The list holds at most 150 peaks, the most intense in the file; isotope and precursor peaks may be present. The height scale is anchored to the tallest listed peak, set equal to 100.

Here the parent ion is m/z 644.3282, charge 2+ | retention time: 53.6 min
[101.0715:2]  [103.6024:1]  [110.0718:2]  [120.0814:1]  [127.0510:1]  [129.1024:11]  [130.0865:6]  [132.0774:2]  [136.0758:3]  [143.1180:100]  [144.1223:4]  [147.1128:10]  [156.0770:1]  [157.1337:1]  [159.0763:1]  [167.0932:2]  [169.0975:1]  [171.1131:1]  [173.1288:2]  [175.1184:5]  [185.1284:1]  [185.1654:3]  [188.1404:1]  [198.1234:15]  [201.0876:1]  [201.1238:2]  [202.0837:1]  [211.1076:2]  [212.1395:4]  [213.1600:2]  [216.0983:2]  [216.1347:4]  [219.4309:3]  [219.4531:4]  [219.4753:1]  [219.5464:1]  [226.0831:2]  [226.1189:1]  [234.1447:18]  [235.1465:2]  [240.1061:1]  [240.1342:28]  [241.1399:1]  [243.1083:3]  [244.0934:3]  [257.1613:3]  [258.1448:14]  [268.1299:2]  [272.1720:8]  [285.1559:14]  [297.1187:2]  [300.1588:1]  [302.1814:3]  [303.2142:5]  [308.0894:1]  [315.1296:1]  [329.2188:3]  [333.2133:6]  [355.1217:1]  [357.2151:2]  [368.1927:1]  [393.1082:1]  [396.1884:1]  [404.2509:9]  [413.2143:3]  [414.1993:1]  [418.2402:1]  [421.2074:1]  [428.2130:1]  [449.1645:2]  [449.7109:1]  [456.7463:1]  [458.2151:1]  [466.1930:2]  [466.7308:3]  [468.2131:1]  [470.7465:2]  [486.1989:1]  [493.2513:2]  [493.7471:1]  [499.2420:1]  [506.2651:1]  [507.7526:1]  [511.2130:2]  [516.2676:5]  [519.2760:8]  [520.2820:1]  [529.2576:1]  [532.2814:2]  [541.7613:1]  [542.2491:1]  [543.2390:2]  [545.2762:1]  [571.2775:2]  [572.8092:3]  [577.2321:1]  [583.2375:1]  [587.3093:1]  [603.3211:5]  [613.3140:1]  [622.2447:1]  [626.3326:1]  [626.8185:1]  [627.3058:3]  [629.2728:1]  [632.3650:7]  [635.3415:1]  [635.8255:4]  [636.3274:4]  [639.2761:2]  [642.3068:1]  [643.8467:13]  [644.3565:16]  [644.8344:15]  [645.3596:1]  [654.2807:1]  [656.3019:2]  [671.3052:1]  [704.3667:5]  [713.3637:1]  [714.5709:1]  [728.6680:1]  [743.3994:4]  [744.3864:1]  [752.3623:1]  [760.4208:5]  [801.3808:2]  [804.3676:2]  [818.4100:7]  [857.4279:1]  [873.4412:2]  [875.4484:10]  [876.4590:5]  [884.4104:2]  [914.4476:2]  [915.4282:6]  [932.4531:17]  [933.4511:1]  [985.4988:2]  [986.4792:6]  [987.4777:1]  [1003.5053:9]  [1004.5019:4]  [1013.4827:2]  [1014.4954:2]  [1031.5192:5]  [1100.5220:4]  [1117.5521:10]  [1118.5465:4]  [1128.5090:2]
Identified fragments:
imm. Q	101.0715
y1-18	129.1024
y1-17	130.0865
a1	143.1180
a1 M+1	144.1223
y1	147.1128
b1	171.1131
internal QD-28	216.0983
y2-18	216.1347
y2	234.1447
y2 M+1	235.1465
internal AVS-18	240.1342
internal AVS-18 M+1	241.1399
internal NQ	243.1083
internal QD	244.0934
a2	257.1613
internal AVS	258.1448
b2-17	268.1299
b2	285.1559
y3	333.2133
b3-17	396.1884
y4	404.2509
b3	413.2143
internal QLDA	428.2130
y9-18(2+)	493.2513
b4-17	511.2130
y5	519.2760
y5 M+1	520.2820
y6	632.3650
b5-17	639.2761
b5	656.3019
y7-17	743.3994
b6-17	752.3623
y7	760.4208
y8	875.4484
y8 M+1	876.4590
b7	884.4104
y9-18	985.4988
y9-17	986.4792
y9-17 M+1	987.4777
y9	1003.5053
y9 M+1	1004.5019
y10-17	1100.5220
y10	1117.5521
y10 M+1	1118.5465
Ranking:
1. (+57.02)-LNQDQLDAVSK - about even

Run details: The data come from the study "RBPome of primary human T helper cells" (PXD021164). Sample origin: Homo sapiens. Recorded for this sample: material: CD4+ T helper cells (TH0 culture); treatment: UV crosslinking; extract: oligo-dT RNA interactome capture eluate, RNase treated. Digestion enzyme: trypsin. Fragmentation: HCD; instrument: Q Exactive HF.